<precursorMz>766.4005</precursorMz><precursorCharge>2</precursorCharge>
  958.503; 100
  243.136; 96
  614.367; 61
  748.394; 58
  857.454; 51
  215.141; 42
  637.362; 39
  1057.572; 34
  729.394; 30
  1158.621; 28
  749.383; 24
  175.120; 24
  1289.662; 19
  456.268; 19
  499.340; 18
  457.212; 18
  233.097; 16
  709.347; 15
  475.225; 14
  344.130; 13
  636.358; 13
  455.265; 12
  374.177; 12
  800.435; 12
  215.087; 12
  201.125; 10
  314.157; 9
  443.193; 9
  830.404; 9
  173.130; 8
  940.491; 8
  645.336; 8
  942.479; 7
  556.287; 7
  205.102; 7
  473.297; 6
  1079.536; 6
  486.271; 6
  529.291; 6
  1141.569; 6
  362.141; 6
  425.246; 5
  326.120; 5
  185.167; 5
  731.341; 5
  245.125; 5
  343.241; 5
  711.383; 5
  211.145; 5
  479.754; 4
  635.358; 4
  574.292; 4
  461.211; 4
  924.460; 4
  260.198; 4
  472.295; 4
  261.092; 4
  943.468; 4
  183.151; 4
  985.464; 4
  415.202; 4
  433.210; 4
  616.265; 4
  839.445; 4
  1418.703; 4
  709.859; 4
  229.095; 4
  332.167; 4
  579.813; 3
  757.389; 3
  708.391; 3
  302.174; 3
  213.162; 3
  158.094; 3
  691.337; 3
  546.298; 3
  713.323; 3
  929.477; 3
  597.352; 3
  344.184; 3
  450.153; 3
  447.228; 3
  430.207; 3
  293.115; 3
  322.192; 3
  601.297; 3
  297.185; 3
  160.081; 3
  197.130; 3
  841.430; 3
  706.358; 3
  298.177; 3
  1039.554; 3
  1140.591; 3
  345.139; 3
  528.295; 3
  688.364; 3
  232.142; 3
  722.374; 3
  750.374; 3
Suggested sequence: IEMTVTGAN[Deamidated]DRPVK (99%)
PTMs: deamidation on N9
Formula: C64H110N18O23S
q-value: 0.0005
Organism: Bombyx mori
Observed mass: 1530.786 Da
Order not fixed by the main ion series: P12-K14
Labelled peaks: 173.130: TV-CO internal, 197.130: PV internal, 201.125: TV internal, 205.102: MT-CO internal, 215.087: MT-H2O internal, 215.141: a2+, 233.097: MT internal, 243.136: b2+, 261.092: EM internal, 302.174: TVT internal, 314.157: MTV-H2O internal, 332.167: MTV internal, 343.241: y3+, 344.130: EMT-H2O internal, 362.141: EMT internal, 374.177: b3+, 447.228: a4+, 457.212: b4-H2O+, 461.211: EMTV internal, 475.225: b4+, 479.754: y9++, 499.340: y4+, 529.291: y10++, 546.298: a5+, 556.287: b5-H2O+, 574.292: b5+, 579.813: y11++, 614.367: y5+, 645.336: y12++, 709.859: y13++, 711.383: y6-H2O+, 729.394: y6+, 757.389: parent-H2O++, 800.435: y7+, 839.445: y8-H2O+, 857.454: y8+, 940.491: y9-H2O+, 958.503: y9+, 1039.554: y10-H2O+, 1057.572: y10+, 1158.621: y11+, 1289.662: y12+, 1418.703: y13+

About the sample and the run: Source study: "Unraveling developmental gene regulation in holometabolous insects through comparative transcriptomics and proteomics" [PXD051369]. The sample was obtained from Bombyx mori. Conditions of this sample: material: whole animal; time: egg, freshly laid (white); stage: egg. The peptides result from digestion with trypsin. The instrument in this experiment was Orbitrap Exploris 480; ions were fragmented by HCD.